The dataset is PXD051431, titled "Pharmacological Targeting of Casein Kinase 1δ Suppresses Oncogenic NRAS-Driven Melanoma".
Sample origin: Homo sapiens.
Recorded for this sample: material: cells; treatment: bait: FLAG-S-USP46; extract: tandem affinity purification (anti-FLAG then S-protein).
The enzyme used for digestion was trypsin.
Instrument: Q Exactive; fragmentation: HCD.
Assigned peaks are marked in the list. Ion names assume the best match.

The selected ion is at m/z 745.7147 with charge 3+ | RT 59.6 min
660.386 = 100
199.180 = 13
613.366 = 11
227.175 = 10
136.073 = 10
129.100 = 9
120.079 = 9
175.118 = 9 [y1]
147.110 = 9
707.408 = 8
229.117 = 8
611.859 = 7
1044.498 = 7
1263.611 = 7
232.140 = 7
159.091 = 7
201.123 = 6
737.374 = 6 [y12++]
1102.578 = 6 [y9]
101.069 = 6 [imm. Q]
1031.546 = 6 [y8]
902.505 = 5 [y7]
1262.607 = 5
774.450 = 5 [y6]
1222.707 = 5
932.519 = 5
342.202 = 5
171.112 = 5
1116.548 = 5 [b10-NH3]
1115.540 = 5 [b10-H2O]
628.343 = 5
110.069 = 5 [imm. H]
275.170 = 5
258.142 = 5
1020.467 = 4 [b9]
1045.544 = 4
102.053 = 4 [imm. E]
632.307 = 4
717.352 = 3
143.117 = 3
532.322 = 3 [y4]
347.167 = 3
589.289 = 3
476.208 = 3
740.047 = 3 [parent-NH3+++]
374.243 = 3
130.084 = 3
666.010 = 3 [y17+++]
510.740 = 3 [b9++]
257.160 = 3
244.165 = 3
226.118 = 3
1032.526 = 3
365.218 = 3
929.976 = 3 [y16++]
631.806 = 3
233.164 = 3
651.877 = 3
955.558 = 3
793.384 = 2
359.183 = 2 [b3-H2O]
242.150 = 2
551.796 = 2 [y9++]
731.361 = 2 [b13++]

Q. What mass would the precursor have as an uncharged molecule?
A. 2234.122 Da, the result of (m/z minus 1.00728) times 3.

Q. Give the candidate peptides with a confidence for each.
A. [Gln->pyro-Glu]-QKHSQAVEELAEQLEQTKR
Conf.: 0.99